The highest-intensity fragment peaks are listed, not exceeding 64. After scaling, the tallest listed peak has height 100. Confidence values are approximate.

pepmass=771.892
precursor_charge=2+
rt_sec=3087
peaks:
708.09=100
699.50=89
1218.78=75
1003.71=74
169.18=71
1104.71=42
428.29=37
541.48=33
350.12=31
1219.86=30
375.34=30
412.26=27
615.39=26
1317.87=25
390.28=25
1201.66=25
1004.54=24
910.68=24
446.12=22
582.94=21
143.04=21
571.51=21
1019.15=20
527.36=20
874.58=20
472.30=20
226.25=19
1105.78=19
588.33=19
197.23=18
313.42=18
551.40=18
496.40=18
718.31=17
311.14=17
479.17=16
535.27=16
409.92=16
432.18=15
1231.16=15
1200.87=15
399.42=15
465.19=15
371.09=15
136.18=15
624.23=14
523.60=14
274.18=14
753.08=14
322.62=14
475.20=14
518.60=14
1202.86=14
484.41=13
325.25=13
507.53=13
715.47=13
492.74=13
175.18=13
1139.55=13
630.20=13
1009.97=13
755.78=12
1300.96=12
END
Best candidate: GAPVNTETGELVAER - 0.99
Elemental formula: C64H107N19O25
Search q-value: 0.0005
From protein: ROK family protein (DR_0823, Q9RW46)
Position in protein: 16-30
Residues whose order the peaks leave open: G1-A2, T8-V12, A13-E14
Peak labels:
y1: 175.18
b3: 226.25
b4: 325.25
y3: 375.34
y13++: 708.09
y8: 874.58
y9: 1003.71
y9 M+1: 1004.54
y10: 1104.71
y10 M+1: 1105.78
y11: 1218.78
y11 M+1: 1219.86
y12: 1317.87

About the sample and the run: Proteolysis was carried out with trypsin. The data were collected using HCD fragmentation. Fragments were measured at unit resolution, so match them within 0.5 m/z.